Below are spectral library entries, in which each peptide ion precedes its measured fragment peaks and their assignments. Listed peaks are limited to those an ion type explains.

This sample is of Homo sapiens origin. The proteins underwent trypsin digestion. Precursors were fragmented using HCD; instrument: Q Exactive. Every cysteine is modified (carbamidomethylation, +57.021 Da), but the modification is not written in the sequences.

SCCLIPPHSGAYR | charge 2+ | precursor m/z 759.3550
133.043, 0.107 (imm. C(cam))
136.076, 0.015 (imm. Y)
157.108, 0.010 (y(1)-H2O)
175.119, 0.106 (y(1))
220.074, 0.011 (a(2))
246.127, 0.050 (int CL-CO)
248.070, 0.096 (b(2))
274.121, 0.066 (int CL)
321.067, 0.014 (int CC)
345.669, 0.042 (y(6)++)
380.106, 0.012 (a(3))
387.204, 0.035 (int CLI)
394.196, 0.038 (y(7)++)
408.101, 0.273 (b(3))
434.151, 0.013 (int CCL)
442.722, 0.165 (y(8)++)
493.189, 0.070 (a(4))
503.174, 0.014 (b(4)-H2O)
521.183, 0.136 (b(4))
553.274, 0.016 (y(5))
634.273, 0.014 (b(5))
690.334, 0.035 (y(6))
787.381, 0.052 (y(7))
866.427, 0.042 (y(8)-H2O)
867.411, 0.074 (y(8)-NH3)
884.438, 1.000 (y(8))
997.525, 0.074 (y(9))
1110.609, 0.035 (y(10))
1270.639, 0.041 (y(11))
ID confidence: 99%